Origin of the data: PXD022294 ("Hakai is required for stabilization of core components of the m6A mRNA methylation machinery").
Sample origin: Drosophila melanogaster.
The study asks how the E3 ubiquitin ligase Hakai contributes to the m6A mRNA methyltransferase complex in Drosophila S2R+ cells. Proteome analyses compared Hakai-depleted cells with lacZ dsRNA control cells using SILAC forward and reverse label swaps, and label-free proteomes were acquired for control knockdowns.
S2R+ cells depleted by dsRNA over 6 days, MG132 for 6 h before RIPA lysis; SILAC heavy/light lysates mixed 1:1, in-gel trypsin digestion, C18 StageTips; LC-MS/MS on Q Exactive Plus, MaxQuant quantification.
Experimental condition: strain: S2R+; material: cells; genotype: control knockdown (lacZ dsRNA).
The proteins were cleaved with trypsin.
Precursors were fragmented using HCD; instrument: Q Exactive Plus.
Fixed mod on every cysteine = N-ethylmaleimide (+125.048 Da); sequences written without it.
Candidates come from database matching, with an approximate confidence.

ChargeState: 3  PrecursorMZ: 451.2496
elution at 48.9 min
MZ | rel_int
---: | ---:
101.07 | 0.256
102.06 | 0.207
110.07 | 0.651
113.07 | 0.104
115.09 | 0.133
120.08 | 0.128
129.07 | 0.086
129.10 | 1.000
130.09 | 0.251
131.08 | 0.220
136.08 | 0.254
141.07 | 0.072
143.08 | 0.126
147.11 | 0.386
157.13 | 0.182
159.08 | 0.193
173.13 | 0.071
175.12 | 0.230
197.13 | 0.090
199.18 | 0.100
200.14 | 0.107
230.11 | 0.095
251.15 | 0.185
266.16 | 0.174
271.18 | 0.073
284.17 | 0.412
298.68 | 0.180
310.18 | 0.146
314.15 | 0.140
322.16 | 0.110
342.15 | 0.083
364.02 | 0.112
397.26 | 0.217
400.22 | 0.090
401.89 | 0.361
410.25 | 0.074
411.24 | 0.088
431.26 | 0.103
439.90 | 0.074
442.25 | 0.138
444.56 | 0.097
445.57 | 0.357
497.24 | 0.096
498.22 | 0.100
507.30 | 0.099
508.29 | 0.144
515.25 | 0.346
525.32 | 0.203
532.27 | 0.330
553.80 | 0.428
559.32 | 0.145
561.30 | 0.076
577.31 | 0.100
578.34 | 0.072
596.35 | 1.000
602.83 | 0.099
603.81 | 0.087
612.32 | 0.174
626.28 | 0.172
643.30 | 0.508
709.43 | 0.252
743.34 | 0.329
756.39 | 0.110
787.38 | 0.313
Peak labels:
mz,ion
101.07,imm. Q
102.06,imm. E
110.07,imm. H
115.09,int. AA-28
129.10,y1-18
130.09,y1-17
143.08,int. AA
147.11,y1
200.14,b2
251.15,int. IH
266.16,y2-18
271.18,b3
284.17,y2
298.68,y5^2
322.16,b6^2
397.26,y3
400.22,b4
445.57,parent-17^3
497.24,b5-18
498.22,b5-17
507.30,y4-18
508.29,y4-17
515.25,b5
525.32,y4
596.35,y5
603.81,y11-17^2
612.32,y11^2
626.28,b6-17
643.30,b6
709.43,y6
756.39,b7
Sequence: KAAEDQLAQIHK (prob. 99%)
Modifications: none | Calculated monoisotopic mass: 1350.7256 Da | Precursor error: +1.0 ppm | Bond coverage: 11 of 11 | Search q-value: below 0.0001 | Protein match: GH01576p (msk, Q86NK4) | Location: 22-33 | Organism: Drosophila melanogaster | Measured neutral mass: 1350.727 Da | Order not shown by the fragments: none